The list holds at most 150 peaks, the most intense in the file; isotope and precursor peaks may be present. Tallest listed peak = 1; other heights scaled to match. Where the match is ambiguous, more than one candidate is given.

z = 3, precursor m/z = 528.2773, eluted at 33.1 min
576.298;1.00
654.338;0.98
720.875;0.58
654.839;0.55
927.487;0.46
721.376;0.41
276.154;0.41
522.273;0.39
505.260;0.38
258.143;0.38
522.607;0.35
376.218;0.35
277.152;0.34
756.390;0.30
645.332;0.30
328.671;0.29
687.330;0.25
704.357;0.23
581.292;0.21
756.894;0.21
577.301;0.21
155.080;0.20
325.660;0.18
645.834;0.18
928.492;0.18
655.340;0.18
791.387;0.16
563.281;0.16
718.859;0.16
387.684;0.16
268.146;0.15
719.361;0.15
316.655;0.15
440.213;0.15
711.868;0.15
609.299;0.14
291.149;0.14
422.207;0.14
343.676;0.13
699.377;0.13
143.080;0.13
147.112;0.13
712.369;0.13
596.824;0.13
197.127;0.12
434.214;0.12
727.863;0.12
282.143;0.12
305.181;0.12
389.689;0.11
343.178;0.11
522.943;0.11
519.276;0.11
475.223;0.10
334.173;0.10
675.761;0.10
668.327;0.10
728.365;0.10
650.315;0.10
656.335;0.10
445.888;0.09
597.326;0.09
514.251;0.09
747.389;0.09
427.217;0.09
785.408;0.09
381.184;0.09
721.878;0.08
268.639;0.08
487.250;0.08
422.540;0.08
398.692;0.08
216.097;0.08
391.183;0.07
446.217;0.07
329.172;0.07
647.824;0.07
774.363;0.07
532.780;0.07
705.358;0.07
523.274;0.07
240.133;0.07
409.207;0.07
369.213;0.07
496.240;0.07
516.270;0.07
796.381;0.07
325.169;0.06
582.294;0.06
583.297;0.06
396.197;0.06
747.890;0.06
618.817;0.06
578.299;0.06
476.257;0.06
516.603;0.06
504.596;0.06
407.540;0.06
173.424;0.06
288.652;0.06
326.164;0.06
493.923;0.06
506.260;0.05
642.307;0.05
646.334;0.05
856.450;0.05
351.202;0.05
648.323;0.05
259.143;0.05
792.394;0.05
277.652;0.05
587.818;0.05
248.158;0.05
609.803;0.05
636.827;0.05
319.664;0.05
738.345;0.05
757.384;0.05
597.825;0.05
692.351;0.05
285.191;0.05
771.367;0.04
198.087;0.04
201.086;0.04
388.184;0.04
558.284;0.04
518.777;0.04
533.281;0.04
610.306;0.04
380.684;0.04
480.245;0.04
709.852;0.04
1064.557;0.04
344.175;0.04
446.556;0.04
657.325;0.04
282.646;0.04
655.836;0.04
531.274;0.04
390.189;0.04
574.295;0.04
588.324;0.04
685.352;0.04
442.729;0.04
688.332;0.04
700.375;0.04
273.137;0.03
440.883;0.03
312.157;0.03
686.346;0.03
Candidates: {"AAGIRTELDHKDEK": "almost certain, 99%"}
Monoisotopic mass: 1581.8111 Da
Precursor error: -0.6 ppm
Bond coverage: 9 of 13
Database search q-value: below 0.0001
Measured neutral mass: 1581.810 Da
Marked peaks: 147.11 [y1] | 276.15 [y2] | 391.18 [y3] | 519.28 [y4] | 656.34 [y5] | 328.67 [y5 2+] | 771.37 [y6] | 442.73 [y7 2+] | 720.88 [y12 2+] | 756.39 [y13 2+] | 504.60 [y13 3+] | 143.08 [b2] | 699.38 [b7] | 927.49 [b9] | 1064.56 [b10] | 532.78 [b10 2+] | 596.82 [b11 2+] | 654.34 [b12 2+] | 718.86 [b13 2+] | 258.14 [y2-H2O] | 319.66 [y5-H2O 2+] | 434.21 [y7-NH3 2+] | 711.87 [y12-H2O 2+] | 747.39 [y13-H2O 2+] | 587.82 [b11-H2O 2+] | 645.33 [b12-H2O 2+] | 709.85 [b13-H2O 2+] | 522.27 [prec-H2O 3+] | 381.18 [int(DHK)] | 329.17 [y5 2+ M+1] | 522.61 [prec-H2O 3+ M+1] | 522.94 [prec-H2O 3+ M+2] | 523.27 [prec-H2O 3+ M+3] | 533.28 [b10 2+ M+1] | 588.32 [b11-H2O 2+ M+1] | 597.33 [b11 2+ M+1] | 597.83 [b11 2+ M+2] | 645.83 [b12-H2O 2+ M+1] | 646.33 [b12-H2O 2+ M+2] | 654.84 [b12 2+ M+1] | 655.34 [b12 2+ M+2] | 655.84 [b12 2+ M+3] | 700.38 [b7 M+1] | 712.37 [y12-H2O 2+ M+1] | 719.36 [b13 2+ M+1] | 721.38 [y12 2+ M+1] | 721.88 [y12 2+ M+2] | 747.89 [y13-H2O 2+ M+1] | 756.89 [y13 2+ M+1] | 928.49 [b9 M+1]

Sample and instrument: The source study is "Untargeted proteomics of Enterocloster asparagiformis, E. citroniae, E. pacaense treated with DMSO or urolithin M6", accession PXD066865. Conditions of this sample: material: cell lysate; treatment: vehicle (DMSO); time: 4 h. Proteins were digested with trypsin. Note that the instrument was Orbitrap Fusion.